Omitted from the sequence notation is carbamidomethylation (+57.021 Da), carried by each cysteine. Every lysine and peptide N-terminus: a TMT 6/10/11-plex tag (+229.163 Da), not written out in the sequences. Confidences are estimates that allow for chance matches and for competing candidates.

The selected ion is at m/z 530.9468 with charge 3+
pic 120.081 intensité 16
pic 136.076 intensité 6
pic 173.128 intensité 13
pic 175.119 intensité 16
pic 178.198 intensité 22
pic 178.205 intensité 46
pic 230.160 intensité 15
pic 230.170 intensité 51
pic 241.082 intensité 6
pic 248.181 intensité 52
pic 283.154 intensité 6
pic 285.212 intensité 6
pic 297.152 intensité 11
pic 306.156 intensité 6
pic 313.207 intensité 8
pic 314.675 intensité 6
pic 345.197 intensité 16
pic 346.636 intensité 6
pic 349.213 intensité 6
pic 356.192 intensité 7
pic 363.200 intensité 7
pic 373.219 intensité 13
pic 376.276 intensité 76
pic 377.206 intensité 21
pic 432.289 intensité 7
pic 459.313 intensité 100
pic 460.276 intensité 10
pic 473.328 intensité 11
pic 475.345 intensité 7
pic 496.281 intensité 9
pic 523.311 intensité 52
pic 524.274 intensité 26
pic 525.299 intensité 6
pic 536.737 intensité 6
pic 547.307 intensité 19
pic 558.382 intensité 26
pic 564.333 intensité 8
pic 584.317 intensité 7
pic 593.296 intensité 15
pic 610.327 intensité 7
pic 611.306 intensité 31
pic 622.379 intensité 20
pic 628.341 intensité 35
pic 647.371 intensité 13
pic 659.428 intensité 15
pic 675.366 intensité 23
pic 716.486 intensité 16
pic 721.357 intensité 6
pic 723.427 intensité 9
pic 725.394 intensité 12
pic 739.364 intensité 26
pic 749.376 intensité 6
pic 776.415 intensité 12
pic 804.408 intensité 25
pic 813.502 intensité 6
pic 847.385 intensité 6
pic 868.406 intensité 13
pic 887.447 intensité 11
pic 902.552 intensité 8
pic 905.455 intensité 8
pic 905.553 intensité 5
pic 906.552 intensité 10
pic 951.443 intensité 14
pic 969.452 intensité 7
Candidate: M[+15.9949]FSQETVM[+15.9949]K
Match confidence: secure
Mods: oxidation on M1 and oxidation on M8
Formula: C63[13C]8H117N13[15N]2O21S2
Precursor error: -0.8 ppm
Matched intensity: 57%
From protein: Adipocyte plasma membrane-associated protein (Apmap, Q9D7N9)
Position in protein: 347-355
Organism: Mus musculus
Observed mass: 1589.819 Da
Fragment assignments: immonium F (120.081); tag ion (230.170); a1 (349.213); y1 (376.276); b1 (377.206); y2-CH4SO (459.313); b2-CH4SO (460.276); a2 (496.281); y2 (523.311); b2 (524.274); b3-CH4SO (547.307); y3-CH4SO (558.382); b3-H2O (593.296); b3 (611.306); y3 (622.379); y4-CH4SO (659.428); b4-CH4SO (675.366); b4-H2O (721.357); y4 (723.427); b4 (739.364); b5-CH4SO (804.408); b5 (868.406); b6-CH4SO (905.455); b6-H2O (951.443); b6 (969.452)

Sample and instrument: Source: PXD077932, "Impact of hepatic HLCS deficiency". The sample comes from Mus musculus. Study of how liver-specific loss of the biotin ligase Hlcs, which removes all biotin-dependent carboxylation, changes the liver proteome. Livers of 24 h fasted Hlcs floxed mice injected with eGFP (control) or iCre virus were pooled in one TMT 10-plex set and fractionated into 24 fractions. The sample: run type: fraction series; material: liver; genotype: Hlcs floxed; time: 24 h fasted; tmt mix: eGFP-injected control and iCre-injected Hlcs liver knockout; fraction: 2. Enzyme: trypsin. MS/MS on Orbitrap Fusion Lumos, fragmentation by HCD.